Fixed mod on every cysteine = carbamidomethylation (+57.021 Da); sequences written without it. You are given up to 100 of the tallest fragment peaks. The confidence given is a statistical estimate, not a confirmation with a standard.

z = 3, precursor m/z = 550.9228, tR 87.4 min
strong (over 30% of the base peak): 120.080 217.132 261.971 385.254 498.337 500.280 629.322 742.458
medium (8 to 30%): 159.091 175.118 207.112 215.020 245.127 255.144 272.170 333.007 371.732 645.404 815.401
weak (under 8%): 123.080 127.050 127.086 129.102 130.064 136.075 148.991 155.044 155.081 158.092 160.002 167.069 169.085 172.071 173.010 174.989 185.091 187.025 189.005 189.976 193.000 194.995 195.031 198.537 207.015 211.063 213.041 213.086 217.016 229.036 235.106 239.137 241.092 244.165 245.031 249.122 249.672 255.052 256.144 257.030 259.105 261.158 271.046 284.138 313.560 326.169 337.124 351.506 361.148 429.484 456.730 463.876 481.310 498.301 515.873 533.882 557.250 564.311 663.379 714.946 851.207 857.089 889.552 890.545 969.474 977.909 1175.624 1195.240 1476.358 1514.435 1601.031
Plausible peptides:
1) GNSFEFGPWEDIPR - very strong
Modifications: none | Elemental formula: C76H103N19O23 | Explained intensity: 33% | Bonds covered: 10 of 13 | Organism: Saccharomyces cerevisiae | Neutral mass: 1649.747 Da | Cleavage: one end was not made by the enzyme | Order taken from the database: G1-N2, F4-F6
Ions assigned:
120.080 → immonium F
155.044 → b2-NH3
158.092 → y1-NH3
159.091 → immonium W
172.071 → b2
175.118 → y1
241.092 → b3-H2O
255.144 → y2-NH3
259.105 → b3
272.170 → y2
326.169 → internal DIP
385.254 → y3
456.730 → y7++
500.280 → y4
629.322 → y5
815.401 → y6
969.474 → y8

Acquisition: Species: Saccharomyces cerevisiae. The study compares the two isoforms of the yeast oligosaccharyltransferase complex, containing either Ost3p or Ost6p, purified from engineered strains that express only one isoform. Mass spectrometry of the purified complexes measured glycosylation site occupancy (after EndoH treatment) and site-specific glycan profiles on the complex glycoproteins Stt3p, Wbp1p and Ost1p. Kinetic assays with synthetic peptides and lipid-linked oligosaccharides were done separately by UPLC. The peptides result from digestion with trypsin. Spectra from Q Exactive, fragmentation method HCD.